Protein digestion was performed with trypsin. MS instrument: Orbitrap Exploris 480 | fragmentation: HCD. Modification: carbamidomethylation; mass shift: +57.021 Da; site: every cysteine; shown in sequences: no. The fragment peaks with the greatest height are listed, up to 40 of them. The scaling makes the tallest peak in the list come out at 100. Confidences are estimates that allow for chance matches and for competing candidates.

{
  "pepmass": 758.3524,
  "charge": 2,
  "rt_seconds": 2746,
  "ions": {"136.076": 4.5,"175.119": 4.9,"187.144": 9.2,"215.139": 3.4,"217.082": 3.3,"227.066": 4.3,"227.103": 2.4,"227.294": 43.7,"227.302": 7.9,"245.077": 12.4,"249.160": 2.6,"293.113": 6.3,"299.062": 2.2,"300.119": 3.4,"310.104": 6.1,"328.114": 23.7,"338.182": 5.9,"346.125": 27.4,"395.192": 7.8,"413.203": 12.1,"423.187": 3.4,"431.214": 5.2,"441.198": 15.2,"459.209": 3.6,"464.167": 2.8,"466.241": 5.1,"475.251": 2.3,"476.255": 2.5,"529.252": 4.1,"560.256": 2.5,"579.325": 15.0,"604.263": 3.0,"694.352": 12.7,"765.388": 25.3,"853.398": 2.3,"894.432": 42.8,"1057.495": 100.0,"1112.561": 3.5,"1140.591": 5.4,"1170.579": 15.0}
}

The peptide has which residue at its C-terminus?
R, arginine.

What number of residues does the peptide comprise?
A total of 12 residues.

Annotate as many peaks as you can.
136.076 Imm-Y; 175.119 y1; 187.144 internal-TI-CO; 215.139 internal-TI; 217.082 a2; 227.066 b2-H2O; 245.077 b2; 293.113 internal-YE; 328.114 b3-H2O; 338.182 y2; 346.125 b3; 431.214 a4; 441.198 b4-H2O; 459.209 b4; 466.241 y3; 529.252 y8++; 579.325 y4; 604.263 b5-H2O; 694.352 y5; 765.388 y6; 894.432 y7; 1057.495 y8; 1170.579 y9

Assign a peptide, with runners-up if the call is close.
EDTIYEADLQYR
Confidence: very strong, 99%

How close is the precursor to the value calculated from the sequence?
The theoretical m/z is 758.3517, which gives an error of +0.9 ppm.

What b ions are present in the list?
b2, b3 and b4.

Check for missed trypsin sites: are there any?
No site was missed.